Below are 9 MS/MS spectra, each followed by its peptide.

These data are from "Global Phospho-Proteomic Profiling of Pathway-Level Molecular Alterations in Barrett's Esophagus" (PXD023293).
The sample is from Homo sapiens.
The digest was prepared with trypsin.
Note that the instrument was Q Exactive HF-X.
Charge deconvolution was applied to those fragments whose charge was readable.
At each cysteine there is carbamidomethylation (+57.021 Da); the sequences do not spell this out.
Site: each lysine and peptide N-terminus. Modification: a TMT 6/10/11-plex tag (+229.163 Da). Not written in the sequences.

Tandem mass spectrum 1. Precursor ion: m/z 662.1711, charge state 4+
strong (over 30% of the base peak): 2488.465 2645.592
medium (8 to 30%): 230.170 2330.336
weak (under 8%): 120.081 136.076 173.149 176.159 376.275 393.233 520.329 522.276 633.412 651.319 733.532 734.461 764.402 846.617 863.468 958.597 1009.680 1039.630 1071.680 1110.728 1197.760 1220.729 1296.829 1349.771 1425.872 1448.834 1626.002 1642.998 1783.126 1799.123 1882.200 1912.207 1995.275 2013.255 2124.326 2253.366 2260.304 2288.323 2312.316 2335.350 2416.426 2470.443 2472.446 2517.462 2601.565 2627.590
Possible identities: {"ELKELIQKELTIGSK": "90%"}
Intensity explained: 13%
Peak annotations: tag ion at 230.170, y1 at 376.275, y3 at 520.329, y4 at 633.412, y5 at 734.461, b4 at 958.597, b5 at 1071.680, b9 at 1799.123, b10 at 1912.207, b11 at 2013.255, b14-NH3 at 2253.366

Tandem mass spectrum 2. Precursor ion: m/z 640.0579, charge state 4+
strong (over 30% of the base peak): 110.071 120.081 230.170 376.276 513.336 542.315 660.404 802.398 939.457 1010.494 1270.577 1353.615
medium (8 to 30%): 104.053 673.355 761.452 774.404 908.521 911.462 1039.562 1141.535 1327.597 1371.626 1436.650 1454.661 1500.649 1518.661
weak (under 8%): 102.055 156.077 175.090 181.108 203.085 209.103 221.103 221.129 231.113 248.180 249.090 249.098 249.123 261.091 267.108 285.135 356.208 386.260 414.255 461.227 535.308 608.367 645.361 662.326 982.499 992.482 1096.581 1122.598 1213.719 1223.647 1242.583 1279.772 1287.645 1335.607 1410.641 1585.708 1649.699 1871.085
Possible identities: {"PSQMEHAMETM[Oxidation]MFTFHK": "98%"}
Intensity explained: 93%
Peak annotations: E immonium at 102.055, M immonium at 104.053, H immonium at 110.071, F immonium at 120.081, AM-CO internal at 175.090, HA-CO internal at 181.108, AM internal at 203.085, HA internal at 209.103, FT-CO internal at 221.129, tag ion at 230.170, FT-H2O internal at 231.113, TM[Oxidation] internal at 249.090, EH-H2O internal at 249.098, FT internal at 249.123, ME internal at 261.091, EH internal at 267.108, FH internal at 285.135, y1 at 376.276, a2 at 386.260, b2 at 414.255, b6-H2O 2+ at 461.227, y2 at 513.336, b3 at 542.315, a4 at 645.361, y3 at 660.404, b4 at 673.355, y4 at 761.452, a5 at 774.404, b5 at 802.398, y5 at 908.521, a6 at 911.462, b6 at 939.457, a7 at 982.499, b7-H2O at 992.482, b7 at 1010.494, y6 at 1039.562, y7-CH4SO at 1122.598, b8 at 1141.535, y8-CH4SO at 1223.647, a9 at 1242.583, b9 at 1270.577, y8 at 1287.645, b10-H2O at 1353.615, b10 at 1371.626, b11-CH4SO at 1454.661, b11-H2O at 1500.649, b11 at 1518.661, b12-CH4SO at 1585.708, b12 at 1649.699

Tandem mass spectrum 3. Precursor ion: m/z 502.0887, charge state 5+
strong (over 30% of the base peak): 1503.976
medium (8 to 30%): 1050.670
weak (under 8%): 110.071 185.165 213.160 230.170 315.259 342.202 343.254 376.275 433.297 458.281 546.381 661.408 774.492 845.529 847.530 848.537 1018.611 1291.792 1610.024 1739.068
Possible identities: {"YSCQEGDKFKLSK": "90%"}
Intensity explained: 7%
Peak annotations: tag ion at 230.170, y1 at 376.275, y8 at 1610.024, y9 at 1739.068

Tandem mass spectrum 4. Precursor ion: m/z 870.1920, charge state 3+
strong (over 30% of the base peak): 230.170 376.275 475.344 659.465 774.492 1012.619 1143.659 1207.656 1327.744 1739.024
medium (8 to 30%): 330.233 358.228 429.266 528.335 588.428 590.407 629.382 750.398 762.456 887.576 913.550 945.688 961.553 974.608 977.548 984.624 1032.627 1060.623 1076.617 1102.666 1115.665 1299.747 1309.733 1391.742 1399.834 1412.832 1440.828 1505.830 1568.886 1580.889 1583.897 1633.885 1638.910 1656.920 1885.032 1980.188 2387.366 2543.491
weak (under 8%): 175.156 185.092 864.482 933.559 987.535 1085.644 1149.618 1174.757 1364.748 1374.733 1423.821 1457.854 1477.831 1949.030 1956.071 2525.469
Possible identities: {"QAVTPPGLQEAINDLVKK": "90%"}
Intensity explained: 22%
Peak annotations: tag ion at 230.170, a1 at 330.233, b1 at 358.228, y1 at 376.275, b2 at 429.266, b3 at 528.335, b4 at 629.382, y13-NH3 2+ at 933.559, y4 at 945.688, y6 at 1174.757, y14 at 1980.188

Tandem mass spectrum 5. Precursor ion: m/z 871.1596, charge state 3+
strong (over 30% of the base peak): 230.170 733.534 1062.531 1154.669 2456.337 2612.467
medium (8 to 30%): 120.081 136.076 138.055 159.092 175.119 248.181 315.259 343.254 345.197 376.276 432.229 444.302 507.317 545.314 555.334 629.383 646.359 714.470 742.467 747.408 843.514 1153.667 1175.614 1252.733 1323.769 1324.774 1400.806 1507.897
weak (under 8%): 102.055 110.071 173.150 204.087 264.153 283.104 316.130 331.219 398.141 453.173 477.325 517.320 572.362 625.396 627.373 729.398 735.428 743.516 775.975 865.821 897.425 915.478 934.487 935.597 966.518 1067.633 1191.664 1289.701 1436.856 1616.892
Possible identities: {"DSITTWEILAVSMSDKK": "99%"}
Intensity explained: 43%
Peak annotations: E immonium at 102.055, W immonium at 159.092, tag ion at 230.170, b1 at 345.197, y1 at 376.276, b2 at 432.229, a3 at 517.320, b3 at 545.314, b4 at 646.359, b5-H2O at 729.398, y2 at 733.534, b5 at 747.408, b6-H2O at 915.478, y4 at 935.597, b7 at 1062.531, y6 at 1153.667, b8 at 1175.614, y7 at 1252.733, y8 at 1323.769, y8 isotope at 1324.774, y9 at 1436.856

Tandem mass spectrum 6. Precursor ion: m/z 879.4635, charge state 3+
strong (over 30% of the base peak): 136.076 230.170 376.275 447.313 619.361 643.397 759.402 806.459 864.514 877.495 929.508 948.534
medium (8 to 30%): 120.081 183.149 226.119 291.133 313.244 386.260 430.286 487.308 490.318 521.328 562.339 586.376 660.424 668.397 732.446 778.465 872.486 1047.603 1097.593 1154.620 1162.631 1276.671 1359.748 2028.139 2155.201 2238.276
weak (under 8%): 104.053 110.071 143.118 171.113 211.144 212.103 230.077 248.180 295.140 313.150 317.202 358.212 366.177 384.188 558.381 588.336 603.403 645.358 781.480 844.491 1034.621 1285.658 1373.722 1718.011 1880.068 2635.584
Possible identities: {"GIGMGNIGPAGMGMEGIGFGINK": "99%"}
Intensity explained: 39%
Peak annotations: M immonium at 104.053, F immonium at 120.081, GPA internal at 226.119, tag ion at 230.170, y1 at 376.275, y2 at 490.318, y3-NH3 at 586.376, b4 at 588.336, y3 at 603.403, y4-NH3 at 643.397, b5 at 645.358, y4 at 660.424, b6 at 759.402, a7 at 844.491, y6 at 864.514, b7 at 872.486, b8 at 929.508, y8 at 1034.621, b10 at 1097.593, b11 at 1154.620, b12 at 1285.658

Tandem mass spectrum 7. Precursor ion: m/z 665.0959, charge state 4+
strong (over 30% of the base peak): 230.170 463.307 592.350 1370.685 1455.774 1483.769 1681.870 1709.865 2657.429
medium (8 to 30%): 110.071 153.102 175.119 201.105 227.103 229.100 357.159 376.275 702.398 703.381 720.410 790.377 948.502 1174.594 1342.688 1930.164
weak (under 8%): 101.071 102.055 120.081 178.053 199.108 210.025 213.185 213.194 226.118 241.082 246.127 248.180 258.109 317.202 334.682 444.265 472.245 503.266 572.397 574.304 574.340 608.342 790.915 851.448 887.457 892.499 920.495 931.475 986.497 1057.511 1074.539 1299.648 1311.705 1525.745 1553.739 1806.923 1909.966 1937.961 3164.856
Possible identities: {"SGEATDGARPQALPEPMQESK": "99%"}
Intensity explained: 78%
Peak annotations: Q immonium at 101.071, E immonium at 102.055, PE-CO internal at 199.108, PM-CO internal at 201.105, PQ internal at 226.118, PE internal at 227.103, PM internal at 229.100, tag ion at 230.170, QE internal at 258.109, b1 at 317.202, PMQ internal at 357.159, y1 at 376.275, y2 at 463.307, b3 at 503.266, b4 at 574.304, y3-H2O at 574.340, y3 at 592.350, y4-H2O at 702.398, y4-NH3 at 703.381, y4 at 720.410, b6 at 790.377, b14 2+ at 790.915, y5 at 851.448, y6-NH3 at 931.475, y6 at 948.502, b9-NH3 at 1057.511, b9 at 1074.539, y8 at 1174.594, b11 at 1299.648, a12 at 1342.688, b12 at 1370.685, a13 at 1455.774, b13 at 1483.769, a15 at 1681.870, b15 at 1709.865, b16 at 1806.923, a17 at 1909.966, b17 at 1937.961

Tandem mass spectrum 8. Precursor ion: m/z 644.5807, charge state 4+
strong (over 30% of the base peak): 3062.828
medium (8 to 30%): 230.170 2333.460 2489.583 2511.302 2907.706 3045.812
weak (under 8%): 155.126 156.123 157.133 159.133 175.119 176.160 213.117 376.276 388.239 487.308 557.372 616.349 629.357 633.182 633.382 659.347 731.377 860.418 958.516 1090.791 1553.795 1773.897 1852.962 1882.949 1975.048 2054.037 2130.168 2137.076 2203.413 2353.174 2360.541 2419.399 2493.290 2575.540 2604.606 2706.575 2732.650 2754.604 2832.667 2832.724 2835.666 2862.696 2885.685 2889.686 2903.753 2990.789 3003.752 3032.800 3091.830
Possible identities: {"RQDSLESMKFGDSNTVM[Oxidation]R": "85%", "RQDSLESM[Oxidation]KFGDSNTVMR": "5%"}
Intensity explained: 10%
Peak annotations (top candidate): y1 at 175.119, tag ion at 230.170, b3 at 629.357, y6-CH4SO at 659.347, b6 at 958.516, y12-CH4SO at 1553.795, b12 at 1852.962, y15-CH4SO at 1882.949, b14 at 2054.037, b15-H2O at 2137.076

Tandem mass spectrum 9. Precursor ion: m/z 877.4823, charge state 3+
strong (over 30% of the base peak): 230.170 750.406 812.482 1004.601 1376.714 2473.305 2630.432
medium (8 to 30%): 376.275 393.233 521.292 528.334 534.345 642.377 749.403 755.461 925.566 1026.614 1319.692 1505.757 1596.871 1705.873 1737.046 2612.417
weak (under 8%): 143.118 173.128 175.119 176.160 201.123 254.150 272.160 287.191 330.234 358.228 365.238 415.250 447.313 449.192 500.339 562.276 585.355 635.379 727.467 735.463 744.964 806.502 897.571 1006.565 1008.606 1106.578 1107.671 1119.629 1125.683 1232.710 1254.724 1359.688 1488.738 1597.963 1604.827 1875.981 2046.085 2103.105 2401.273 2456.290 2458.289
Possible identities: {"GAGIGGLGITVEGPSESKINCR": "99%"}
Intensity explained: 63%
Peak annotations: TV-CO internal at 173.128, y1 at 175.119, TV internal at 201.123, tag ion at 230.170, GIT-H2O internal at 254.150, GIT internal at 272.160, b1 at 287.191, a2 at 330.234, b2 at 358.228, b3 at 415.250, y3 at 449.192, a4 at 500.339, b4 at 528.334, y4 at 562.276, b5 at 585.355, b6 at 642.377, a7 at 727.467, b7 at 755.461, b8 at 812.482, a9 at 897.571, b9 at 925.566, y6 at 1006.565, b10-H2O at 1008.606, b10 at 1026.614, b11-H2O at 1107.671, b11 at 1125.683, b12 at 1254.724, y9 at 1319.692, y10-NH3 at 1359.688, y10 at 1376.714, y11-NH3 at 1488.738, y11 at 1505.757, y12 at 1604.827, y13 at 1705.873, y15 at 1875.981, y17 at 2046.085, y18 at 2103.105, parent at 2630.432